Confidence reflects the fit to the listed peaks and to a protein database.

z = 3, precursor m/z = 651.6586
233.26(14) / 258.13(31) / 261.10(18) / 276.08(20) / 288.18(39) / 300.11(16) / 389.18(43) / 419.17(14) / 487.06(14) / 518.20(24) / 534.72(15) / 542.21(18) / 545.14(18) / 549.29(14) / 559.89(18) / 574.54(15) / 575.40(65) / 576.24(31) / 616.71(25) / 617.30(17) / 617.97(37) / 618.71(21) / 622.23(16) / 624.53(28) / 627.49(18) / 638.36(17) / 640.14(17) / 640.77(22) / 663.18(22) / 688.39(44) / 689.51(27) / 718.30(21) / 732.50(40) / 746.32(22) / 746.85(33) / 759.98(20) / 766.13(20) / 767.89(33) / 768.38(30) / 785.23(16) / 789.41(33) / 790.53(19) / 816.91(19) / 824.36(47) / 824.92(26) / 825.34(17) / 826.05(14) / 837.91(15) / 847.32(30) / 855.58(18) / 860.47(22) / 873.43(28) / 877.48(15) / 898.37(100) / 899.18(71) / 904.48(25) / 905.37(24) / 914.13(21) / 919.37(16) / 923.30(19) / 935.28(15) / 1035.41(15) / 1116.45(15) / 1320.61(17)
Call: GTFIVRDDMETIGEIEK
Probability: 0.99
PTMs: none | Formula: C84H137N21O30S | Share of listed intensity explained: 34% | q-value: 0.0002 | Neutral mass: 1951.954 Da | Termini: one end was not made by the enzyme | Stretches of unproven order: G1-T2, V5-R6, E10-T11, G13-E14, E16-K17
Fragment assignments: [(276.08, "y2"), (288.18, "y5++ or b3-H2O"), (389.18, "y3"), (419.17, "b4"), (575.40, "y5"), (576.24, "y5 isotope"), (640.77, "y11++"), (688.39, "y6"), (718.30, "y12++ or b13++"), (767.89, "y13++"), (789.41, "y7 or b7"), (824.36, "y14++"), (898.37, "y15++"), (904.48, "b8"), (1035.41, "b9")]

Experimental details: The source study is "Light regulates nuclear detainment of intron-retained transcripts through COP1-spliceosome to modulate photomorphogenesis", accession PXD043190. The sample is from Arabidopsis thaliana. Sample details: genotype: DCS6 overexpression (YFP tag); treatment: immunoprecipitation bait DCS6 (YFP tag). Proteins were digested with trypsin. MS instrument: Orbitrap Fusion | fragmentation: HCD. Low-resolution MS/MS; allow 0.5 m/z on fragment masses.